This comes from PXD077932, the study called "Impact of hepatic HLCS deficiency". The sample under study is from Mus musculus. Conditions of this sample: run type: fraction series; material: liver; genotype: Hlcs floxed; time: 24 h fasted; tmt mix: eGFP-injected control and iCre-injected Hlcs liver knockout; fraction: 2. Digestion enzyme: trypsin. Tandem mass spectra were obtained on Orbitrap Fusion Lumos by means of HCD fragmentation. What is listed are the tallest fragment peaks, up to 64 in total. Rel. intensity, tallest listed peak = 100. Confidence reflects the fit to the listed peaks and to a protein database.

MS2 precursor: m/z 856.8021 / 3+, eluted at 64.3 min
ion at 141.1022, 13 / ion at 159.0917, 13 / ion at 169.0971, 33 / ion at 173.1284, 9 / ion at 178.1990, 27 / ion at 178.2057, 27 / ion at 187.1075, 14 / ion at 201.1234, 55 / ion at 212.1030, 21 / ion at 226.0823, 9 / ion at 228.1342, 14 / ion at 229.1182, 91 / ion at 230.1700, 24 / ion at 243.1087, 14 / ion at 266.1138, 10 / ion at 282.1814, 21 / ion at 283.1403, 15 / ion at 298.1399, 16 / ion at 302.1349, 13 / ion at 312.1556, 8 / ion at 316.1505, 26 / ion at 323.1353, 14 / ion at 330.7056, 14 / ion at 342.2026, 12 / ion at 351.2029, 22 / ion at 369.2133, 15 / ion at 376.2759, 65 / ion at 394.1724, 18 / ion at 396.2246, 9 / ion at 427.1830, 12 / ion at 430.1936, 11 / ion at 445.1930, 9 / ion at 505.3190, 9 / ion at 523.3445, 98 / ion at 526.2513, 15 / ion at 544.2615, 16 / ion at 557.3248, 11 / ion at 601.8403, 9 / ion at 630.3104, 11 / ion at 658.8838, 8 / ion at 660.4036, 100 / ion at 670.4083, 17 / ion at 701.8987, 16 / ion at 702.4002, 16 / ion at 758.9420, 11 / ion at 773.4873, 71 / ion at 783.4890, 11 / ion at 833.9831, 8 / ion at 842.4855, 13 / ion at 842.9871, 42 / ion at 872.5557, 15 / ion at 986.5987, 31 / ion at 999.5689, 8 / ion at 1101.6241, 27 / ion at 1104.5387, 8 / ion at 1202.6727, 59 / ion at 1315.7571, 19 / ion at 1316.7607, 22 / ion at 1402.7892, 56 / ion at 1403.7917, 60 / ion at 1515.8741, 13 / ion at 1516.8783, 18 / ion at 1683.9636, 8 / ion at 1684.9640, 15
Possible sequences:
  VELSDVQNPAISITDNVLHFK(+229.16) [secure, 99%]
Modifications: a TMT 6/10/11-plex tag on K21; Theoretical neutral mass: 2567.3798 Da; Mass error: +1.8 ppm; Source protein: Very-long-chain (3R)-3-hydroxyacyl-CoA dehydratase 3 (Hacd3, Q8K2C9); Position in protein: 23-43; Species: Mus musculus
Assigned peaks: 660.4036 y3, 523.3445 y2, 229.1182 b2, 773.4873 y4, 376.2759 y1, 1403.7917 y10 M+1, 1202.6727 y8, 1402.7892 y10, 201.1234 a2, 169.0971 internal-PA, 986.5987 y6, 1101.6241 y7, 316.1505 internal-LSD, 230.1700 intact tag, 1316.7607 y9 M+1, 282.1814 internal-PAI, 212.1030 internal-NP, 1315.7571 y9, 1516.8783 y11 M+1, 702.4002 y10(2+) M+1, 298.1399 internal-LSD-H2O, 544.2615 b5, 701.8987 y10(2+), 369.2133 internal-PAIS, 872.5557 y5, 283.1403 internal-NPA, 1684.9640 y13 M+1, 526.2513 b5-H2O, 243.1087 internal-QN, 330.7056 y3(2+), 228.1342 internal-VQ, 141.1022 internal-PA-CO, 1515.8741 y11, 842.4855 y13(2+), 302.1349 internal-SDV, 342.2026 b3, 430.1936 internal-SDVQ, 601.8403 y8(2+), 445.1930 internal-ELSD, 396.2246 internal-NPAI, 1683.9636 y13